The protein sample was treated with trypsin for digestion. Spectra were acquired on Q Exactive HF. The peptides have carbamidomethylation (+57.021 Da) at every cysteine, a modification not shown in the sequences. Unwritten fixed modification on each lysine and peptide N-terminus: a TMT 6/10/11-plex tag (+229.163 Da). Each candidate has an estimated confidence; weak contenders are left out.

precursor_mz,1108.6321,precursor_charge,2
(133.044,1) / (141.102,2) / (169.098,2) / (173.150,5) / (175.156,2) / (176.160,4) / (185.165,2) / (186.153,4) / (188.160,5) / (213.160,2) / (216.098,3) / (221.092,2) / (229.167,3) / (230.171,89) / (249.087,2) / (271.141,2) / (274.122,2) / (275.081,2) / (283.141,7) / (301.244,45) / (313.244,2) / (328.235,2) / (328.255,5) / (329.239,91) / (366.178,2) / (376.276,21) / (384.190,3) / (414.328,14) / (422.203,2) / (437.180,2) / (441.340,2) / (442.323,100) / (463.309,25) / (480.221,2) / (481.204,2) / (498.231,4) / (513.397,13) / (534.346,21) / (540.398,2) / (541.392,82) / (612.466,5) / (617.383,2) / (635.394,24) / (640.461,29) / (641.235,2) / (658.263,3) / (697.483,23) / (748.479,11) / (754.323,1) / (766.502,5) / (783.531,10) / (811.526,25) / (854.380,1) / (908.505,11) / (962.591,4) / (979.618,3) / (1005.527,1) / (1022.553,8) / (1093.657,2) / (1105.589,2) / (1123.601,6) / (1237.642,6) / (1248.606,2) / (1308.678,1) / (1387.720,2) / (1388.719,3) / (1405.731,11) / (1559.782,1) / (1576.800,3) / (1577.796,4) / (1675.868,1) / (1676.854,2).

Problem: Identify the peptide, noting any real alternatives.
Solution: VIVVGNPANTNCLTASK
Posterior probability: 99%

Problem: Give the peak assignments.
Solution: 376.276 (y1+) | 463.309 (y2+) | 534.346 (y3+) | 635.394 (y4+) | 748.479 (y5+) | 908.505 (y6+) | 1022.553 (y7+) | 1123.601 (y8+) | 1237.642 (y9+) | 1308.678 (y10+) | 1405.731 (y11+) | 1576.800 (y13+) | 1675.868 (y14+) | 329.239 (b1+) | 442.323 (b2+) | 541.392 (b3+) | 640.461 (b4+) | 697.483 (b5+) | 811.526 (b6+) | 979.618 (b8+) | 1093.657 (b9+) | 617.383 (y4-H2O+) | 1005.527 (y7-NH3+) | 1105.589 (y8-H2O+) | 1387.720 (y11-H2O+) | 1388.719 (y11-NH3+) | 1559.782 (y13-NH3+) | 962.591 (b8-NH3+) | 301.244 (a1+) | 414.328 (a2+) | 513.397 (a3+) | 612.466 (a4+) | 783.531 (a6+) | 141.102 (PA-CO internal) | 169.098 (PA internal) | 185.165 (IV-CO internal) | 213.160 (IV internal) | 216.098 (NT internal) | 271.141 (VGN internal) | 274.122 (CL internal) | 275.081 (NC internal) | 283.141 (NPA internal) | 384.190 (PANT internal) | 498.231 (PANTN internal) | 658.263 (PANTNC internal) | 133.044 (imm C(cam)) | 230.171 (intact tag) | 1577.796 (y13+ isotope)

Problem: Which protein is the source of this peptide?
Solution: Malate dehydrogenase, cytoplasmic (Mdh1, P14152), residues 126 to 142.

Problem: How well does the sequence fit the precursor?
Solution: The expected m/z is 1108.6273, making the error +4.3 ppm.